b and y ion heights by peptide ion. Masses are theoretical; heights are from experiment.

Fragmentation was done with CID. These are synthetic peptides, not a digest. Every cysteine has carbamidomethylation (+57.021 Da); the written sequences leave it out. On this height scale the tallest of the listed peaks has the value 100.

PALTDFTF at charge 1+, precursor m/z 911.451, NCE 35
[282.181,7.6] <b3>
[383.229,20.3] <b4>
[414.202,2.5] <y3>
[498.256,75.9] <b5>
[529.229,2.5] <y4>
[630.277,11.4] <y5>
[645.324,96.2] <b6>
[743.361,15.2] <y6>
[746.372,100.0] <b7>
[814.398,3.8] <y7>

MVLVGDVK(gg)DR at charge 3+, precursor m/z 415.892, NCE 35
[175.119,4.0] <y1>
[231.116,29.0] <b2>
[266.646,6.0] <y3++>
[290.146,11.0] <y2>
[316.180,21.0] <y4++>
[344.200,6.0] <b3>
[373.693,6.0] <y5++>
[402.204,10.0] <y6++>
[443.269,4.0] <b4>
[451.738,23.0] <y7++>
[478.765,3.0] <b8++>
[500.290,3.0] <b5>
[508.280,100.0] <y8++>
[532.284,13.0] <y3>
[536.279,2.0] <b9++>
[557.814,51.0] <y9++>
[615.317,9.0] <b6>
[631.352,3.0] <y4>
[714.385,2.0] <b7>
[746.379,1.0] <y5>
[803.401,11.0] <y6>
[902.469,1.0] <y7>

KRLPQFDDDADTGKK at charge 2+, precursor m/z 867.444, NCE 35
[285.203,2.0] <b2>
[332.229,3.0] <y3>
[398.287,4.0] <b3>
[433.277,39.0] <y4>
[548.304,2.0] <y5>
[558.278,1.0] <b9++>
[619.341,23.0] <y6>
[620.278,4.0] <y11++>
[623.399,6.0] <b5>
[651.310,8.0] <b11++>
[701.833,5.0] <b12++>
[730.344,9.0] <b13++>
[734.368,26.0] <y7>
[770.467,4.0] <b6>
[794.392,100.0] <b14++>
[803.397,63.0] <y14++>
[849.395,59.0] <y8>
[885.494,41.0] <b7>
[964.422,2.0] <y9>
[1000.521,38.0] <b8>
[1111.490,3.0] <y10>
[1115.548,42.0] <b9>
[1186.585,8.0] <b10>
[1301.612,73.0] <b11>
[1336.602,6.0] <y12>
[1402.660,4.0] <b12>
[1449.686,6.0] <y13>
[1459.681,8.0] <b13>
[1587.776,1.0] <b14>

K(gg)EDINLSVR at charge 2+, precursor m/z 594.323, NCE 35
[175.119,5.0] <y1>
[274.187,8.0] <y2>
[357.674,2.0] <b5++>
[361.219,51.0] <y3>
[372.188,21.0] <b2>
[457.733,1.0] <b7++>
[474.303,20.0] <y4>
[487.215,21.0] <b3>
[588.346,36.0] <y5>
[600.299,4.0] <b4>
[701.430,32.0] <y6>
[714.342,7.0] <b5>
[816.457,100.0] <y7>
[827.426,22.0] <b6>
[914.458,5.0] <b7>
[945.500,14.0] <y8>
[1013.526,7.0] <b8>

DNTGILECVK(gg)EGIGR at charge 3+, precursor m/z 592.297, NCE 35
[230.077,8.0] <b2>
[232.140,6.0] <y2>
[331.125,4.0] <b3>
[345.224,3.0] <y3>
[387.217,18.0] <y6++>
[388.146,8.0] <b4>
[402.246,18.0] <y4>
[436.751,4.0] <y7++>
[501.230,6.0] <b5>
[516.766,12.0] <y8++>
[531.289,17.0] <y5>
[581.288,100.0] <y9++>
[614.314,9.0] <b6>
[622.801,2.0] <b10++>
[637.830,36.0] <y10++>
[687.322,5.0] <b11++>
[694.372,7.0] <y11++>
[715.833,1.0] <b12++>
[722.882,47.0] <y12++>
[743.357,2.0] <b7>
[772.375,2.0] <b13++>
[773.426,52.0] <y6>
[800.885,1.0] <b14++>
[872.495,1.0] <y7>
[1002.456,2.0] <b9>

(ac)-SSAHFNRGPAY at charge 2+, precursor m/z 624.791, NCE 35
[288.119,1.0] <b3>
[350.171,6.0] <y3>
[407.193,8.0] <y4>
[412.706,1.0] <y7++>
[421.699,3.0] <b7++>
[425.178,27.0] <b4>
[450.210,14.0] <b8++>
[481.236,64.0] <y8++>
[498.736,20.0] <b9++>
[516.754,10.0] <y9++>
[534.255,100.0] <b10++>
[560.270,22.0] <y10++>
[563.294,8.0] <y5>
[572.246,15.0] <b5>
[677.337,36.0] <y6>
[686.289,5.0] <b6>
[824.405,66.0] <y7>
[842.390,14.0] <b7>
[899.412,11.0] <b8>
[961.464,22.0] <y8>
[1032.501,2.0] <y9>

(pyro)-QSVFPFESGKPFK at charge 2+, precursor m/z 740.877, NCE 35
[294.181,1.0] <y2>
[298.140,2.0] <b3>
[391.234,18.0] <y3>
[445.208,7.0] <b4>
[470.250,2.0] <y8++>
[519.329,81.0] <y4>
[542.261,2.0] <b5>
[576.350,6.0] <y5>
[592.311,31.0] <y10++>
[641.845,2.0] <y11++>
[663.382,25.0] <y6>
[689.329,3.0] <b6>
[792.425,19.0] <y7>
[818.372,3.0] <b7>
[905.404,1.0] <b8>
[939.493,13.0] <y8>
[1036.546,100.0] <y9>
[1183.615,2.0] <y10>
[1334.642,1.0] <b12>

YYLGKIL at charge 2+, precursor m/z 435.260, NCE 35
[132.102,2.0] <y1>
[245.186,3.0] <y2>
[327.134,58.0] <b2>
[373.281,1.0] <y3>
[430.302,2.0] <y4>
[440.218,1.0] <b3>
[543.386,100.0] <y5>
[625.334,3.0] <b5>
[706.450,5.0] <y6>
[738.419,8.0] <b6>

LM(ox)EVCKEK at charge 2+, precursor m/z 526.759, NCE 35
[261.127,23.0] <b2>
[276.155,5.0] <y2>
[389.185,8.0] <b6++>
[390.169,20.0] <b3>
[396.700,2.0] <y6++>
[404.250,12.0] <y3>
[453.707,8.0] <b7++>
[470.217,79.0] <y7++>
[489.238,25.0] <b4>
[564.281,27.0] <y4>
[649.268,15.0] <b5>
[663.349,31.0] <y5>
[777.363,37.0] <b6>
[792.392,100.0] <y6>
[906.406,17.0] <b7>
[939.427,9.0] <y7>

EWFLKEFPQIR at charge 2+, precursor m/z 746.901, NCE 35
[288.203,6.0] <y2>
[316.129,12.0] <b2>
[416.262,2.0] <y3>
[417.213,11.0] <b6++>
[459.264,10.0] <y7++>
[463.198,22.0] <b3>
[513.314,48.0] <y4>
[515.806,7.0] <y8++>
[576.282,8.0] <b4>
[589.340,40.0] <y9++>
[660.383,75.0] <y5>
[682.380,40.0] <y10++>
[704.377,5.0] <b5>
[789.425,100.0] <y6>
[833.419,17.0] <b6>
[917.520,70.0] <y7>
[980.488,13.0] <b7>
[1030.604,31.0] <y8>
[1177.673,10.0] <y9>
[1318.683,4.0] <b10>

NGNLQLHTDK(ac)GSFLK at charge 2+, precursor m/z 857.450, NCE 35
[260.197,3.0] <y2>
[286.115,12.0] <b3>
[389.204,4.0] <b7++>
[399.199,11.0] <b4>
[407.265,7.0] <y3>
[469.253,3.0] <y8++>
[494.297,10.0] <y4>
[497.241,8.0] <b9++>
[527.257,9.0] <b5>
[537.783,7.0] <y9++>
[551.319,16.0] <y5>
[582.294,5.0] <b10++>
[594.325,10.0] <y10++>
[610.805,9.0] <b11++>
[640.341,30.0] <b6>
[654.321,9.0] <b12++>
[658.354,5.0] <y11++>
[714.896,16.0] <y12++>
[721.424,60.0] <y6>
[727.855,6.0] <b13++>
[771.917,13.0] <y13++>
[777.400,23.0] <b7>
[784.397,8.0] <b14++>
[800.428,23.0] <y14++>
[836.451,23.0] <y7>
[878.448,8.0] <b8>
[937.499,56.0] <y8>
[993.475,35.0] <b9>
[1074.558,100.0] <y9>
[1163.580,19.0] <b10>
[1187.642,64.0] <y10>
[1220.602,8.0] <b11>
[1307.634,4.0] <b12>
[1315.700,16.0] <y11>
[1428.785,6.0] <y12>
[1454.702,8.0] <b13>
[1567.786,16.0] <b14>

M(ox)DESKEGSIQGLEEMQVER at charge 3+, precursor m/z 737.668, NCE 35
[263.070,7.0] <b2>
[304.162,18.0] <y2>
[331.668,1.0] <y5++>
[392.112,7.0] <b3>
[397.155,2.0] <b7++>
[403.230,29.0] <y3>
[440.671,3.0] <b8++>
[460.711,4.0] <y7++>
[479.144,9.0] <b4>
[497.213,8.0] <b9++>
[517.253,8.0] <y8++>
[531.289,41.0] <y4>
[545.763,6.0] <y9++>
[561.243,41.0] <b10++>
[589.753,36.0] <b11++>
[607.239,8.0] <b5>
[609.793,23.0] <y10++>
[646.295,55.0] <b12++>
[662.329,51.0] <y5>
[666.335,10.0] <y11++>
[709.851,8.0] <y12++>
[710.817,64.0] <b13++>
[775.338,51.0] <b14++>
[791.372,63.0] <y6>
[793.303,12.0] <b7>
[802.883,8.0] <y14++>
[840.858,32.0] <b15++>
[866.930,6.0] <y15++>
[880.335,47.0] <b8>
[904.888,24.0] <b16++>
[910.446,18.0] <y16++>
[920.414,100.0] <y7>
[954.422,50.0] <b17++>
[974.968,14.0] <y17++>
[993.419,31.0] <b9>
[1018.943,49.0] <b18++>
[1032.481,8.0] <y18++>
[1033.498,15.0] <y8>
[1090.520,56.0] <y9>
[1121.478,14.0] <b10>
[1178.499,6.0] <b11>
[1218.578,8.0] <y10>
[1291.583,3.0] <b12>
[1420.626,1.0] <b13>